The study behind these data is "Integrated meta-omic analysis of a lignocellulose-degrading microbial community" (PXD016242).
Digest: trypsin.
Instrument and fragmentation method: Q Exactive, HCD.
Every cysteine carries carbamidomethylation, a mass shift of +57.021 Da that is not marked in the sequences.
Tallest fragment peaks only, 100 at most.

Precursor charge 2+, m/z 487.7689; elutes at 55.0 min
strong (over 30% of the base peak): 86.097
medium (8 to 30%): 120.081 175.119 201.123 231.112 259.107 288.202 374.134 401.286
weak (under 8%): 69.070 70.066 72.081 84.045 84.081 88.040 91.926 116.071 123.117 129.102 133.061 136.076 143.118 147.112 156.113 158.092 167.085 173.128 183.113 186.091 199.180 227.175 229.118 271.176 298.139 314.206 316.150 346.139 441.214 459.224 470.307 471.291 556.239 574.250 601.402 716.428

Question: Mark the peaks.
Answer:
m/z 175.119: y1 +R
m/z 288.202: y2 +I
m/z 401.286: y3 +L
m/z 601.402: y5 +IS
m/z 716.428: y6 +D
m/z 259.107: b2 +[Gln->pyro-Glu]-QF
m/z 374.134: b3 +D
m/z 574.250: b5 +IS
m/z 158.092: y1-NH3
m/z 271.176: y2-NH3
m/z 470.307: y4-H2O
m/z 471.291: y4-NH3
m/z 556.239: b5-H2O
m/z 84.045: a1
m/z 231.112: a2
m/z 346.139: a3
m/z 173.128: internal IS-CO
m/z 183.113: internal IS-H2O
m/z 199.180: internal LI-CO
m/z 201.123: internal IS
m/z 227.175: internal LI
m/z 229.118: internal DI
m/z 298.139: internal DIS-H2O
m/z 314.206: internal ISL
m/z 316.150: internal DIS
m/z 86.097: immonium L/I
m/z 88.040: immonium D
m/z 120.081: immonium F

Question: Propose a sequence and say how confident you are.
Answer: {"[Gln->pyro-Glu]-QFDISLIR": 0.99}

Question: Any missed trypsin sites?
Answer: Zero.

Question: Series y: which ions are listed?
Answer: y1, y2, y3, y5 and y6.